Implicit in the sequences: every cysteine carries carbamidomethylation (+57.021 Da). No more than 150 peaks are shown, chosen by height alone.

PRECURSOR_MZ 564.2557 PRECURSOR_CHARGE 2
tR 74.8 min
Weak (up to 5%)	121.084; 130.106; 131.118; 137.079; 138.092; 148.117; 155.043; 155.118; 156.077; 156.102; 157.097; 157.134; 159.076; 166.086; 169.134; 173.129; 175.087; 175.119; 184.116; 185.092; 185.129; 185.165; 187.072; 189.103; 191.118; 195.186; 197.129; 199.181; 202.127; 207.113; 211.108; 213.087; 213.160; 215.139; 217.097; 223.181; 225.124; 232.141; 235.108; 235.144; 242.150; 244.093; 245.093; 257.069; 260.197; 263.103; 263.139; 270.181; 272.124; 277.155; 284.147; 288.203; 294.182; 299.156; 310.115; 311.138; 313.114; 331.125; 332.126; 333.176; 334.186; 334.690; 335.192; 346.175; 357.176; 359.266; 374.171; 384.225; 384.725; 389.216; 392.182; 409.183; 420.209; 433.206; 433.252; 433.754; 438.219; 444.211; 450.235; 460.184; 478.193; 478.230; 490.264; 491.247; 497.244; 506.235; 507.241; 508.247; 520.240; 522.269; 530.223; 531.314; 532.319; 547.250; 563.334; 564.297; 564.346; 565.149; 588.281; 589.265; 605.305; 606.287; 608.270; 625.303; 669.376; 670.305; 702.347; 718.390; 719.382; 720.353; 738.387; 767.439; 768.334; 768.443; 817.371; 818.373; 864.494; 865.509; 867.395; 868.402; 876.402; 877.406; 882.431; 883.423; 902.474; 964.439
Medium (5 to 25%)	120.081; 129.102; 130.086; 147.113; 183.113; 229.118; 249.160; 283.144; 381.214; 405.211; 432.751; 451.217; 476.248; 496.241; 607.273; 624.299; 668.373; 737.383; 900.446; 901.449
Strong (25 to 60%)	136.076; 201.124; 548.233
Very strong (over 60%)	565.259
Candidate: YFFYSSGEK
P(correct): 0.99
Formula: C55H70N10O16; Precursor error: -0.2 ppm; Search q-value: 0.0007; Observed mass: 1126.497 Da; Order not shown by the fragments: G7-E8
Peak assignments:
- imm(F), 120.081
- imm(F) iso1, 121.084
- y1-H2O, 129.102
- y1-NH3, 130.086
- y1-H2O iso1, 130.106
- imm(Y), 136.076
- imm(Y) iso1, 137.079
- y1, 147.113
- y1 iso1, 148.117
- a2, 283.144
- a2 iso1, 284.147
- b2, 311.138
- y3, 333.176
- y4, 420.209
- y5, 507.241
- y5 iso1, 508.247
- y6, 670.305
- y7, 817.371
- y7 iso1, 818.373
- y8, 964.439

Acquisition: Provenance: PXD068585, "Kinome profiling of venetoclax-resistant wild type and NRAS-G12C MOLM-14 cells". Biological source: Homo sapiens. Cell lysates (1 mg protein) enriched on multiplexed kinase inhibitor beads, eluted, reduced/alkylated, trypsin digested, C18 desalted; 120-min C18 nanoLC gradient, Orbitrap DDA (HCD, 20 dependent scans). Sample conditions: strain: MOLM-14; material: cells; genotype: NRAS G12C; extract: multiplexed kinase inhibitor bead enrichment. Digestion enzyme: trypsin. The mass spectrometer used was Q Exactive HF, with HCD as the fragmentation method.